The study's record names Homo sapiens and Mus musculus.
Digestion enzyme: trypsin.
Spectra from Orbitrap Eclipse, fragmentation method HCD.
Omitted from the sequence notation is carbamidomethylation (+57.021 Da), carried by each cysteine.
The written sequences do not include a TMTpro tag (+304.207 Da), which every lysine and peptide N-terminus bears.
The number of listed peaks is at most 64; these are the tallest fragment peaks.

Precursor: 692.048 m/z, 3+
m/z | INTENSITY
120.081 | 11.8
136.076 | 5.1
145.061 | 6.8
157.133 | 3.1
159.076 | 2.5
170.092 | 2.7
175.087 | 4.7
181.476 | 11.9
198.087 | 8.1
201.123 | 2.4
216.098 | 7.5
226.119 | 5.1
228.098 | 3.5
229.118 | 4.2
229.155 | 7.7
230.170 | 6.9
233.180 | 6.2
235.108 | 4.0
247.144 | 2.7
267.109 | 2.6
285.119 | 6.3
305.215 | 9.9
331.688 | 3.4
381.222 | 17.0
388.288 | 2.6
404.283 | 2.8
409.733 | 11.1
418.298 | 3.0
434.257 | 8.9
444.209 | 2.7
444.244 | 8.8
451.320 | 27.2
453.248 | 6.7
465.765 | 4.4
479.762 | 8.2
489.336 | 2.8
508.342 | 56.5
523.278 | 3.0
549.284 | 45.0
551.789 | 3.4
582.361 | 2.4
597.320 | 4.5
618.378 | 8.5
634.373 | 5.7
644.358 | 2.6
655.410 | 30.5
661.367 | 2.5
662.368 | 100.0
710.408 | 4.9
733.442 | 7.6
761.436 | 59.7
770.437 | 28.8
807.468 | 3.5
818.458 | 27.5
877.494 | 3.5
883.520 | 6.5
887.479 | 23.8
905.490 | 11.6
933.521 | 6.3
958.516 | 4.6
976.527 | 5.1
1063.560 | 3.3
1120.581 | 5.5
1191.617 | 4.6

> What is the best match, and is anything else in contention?
EDLVGSASGALDFGK (secure, 99%)

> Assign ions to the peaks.
| m/z | ion |
|---|---|
| 120.081 | F immonium |
| 145.061 | internal GS |
| 159.076 | internal SA |
| 198.087 | internal GSA-H2O |
| 201.123 | internal DL-CO |
| 216.098 | internal GSA |
| 229.118 | internal DL |
| 305.215 | tag ion |
| 434.257 | b1 |
| 451.320 | y1 |
| 508.342 | y2 |
| 549.284 | b2 |
| 634.373 | a3 |
| 644.358 | b3-H2O |
| 655.410 | y3 |
| 662.368 | b3 |
| 733.442 | a4 |
| 761.436 | b4 |
| 770.437 | y4 |
| 818.458 | b5 |
| 877.494 | a6 |
| 883.520 | y5 |
| 887.479 | b6-H2O |
| 905.490 | b6 |
| 958.516 | b7-H2O |
| 976.527 | b7 |
| 1063.560 | b8 |
| 1120.581 | b9 |
| 1191.617 | b10 |

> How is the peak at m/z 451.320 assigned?
m/z 451.320 is assigned as y1, that is, the last residue (K), charge 1+.

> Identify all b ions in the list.
b1, b2, b3, b4, b5, b6, b7, b8, b9 and b10.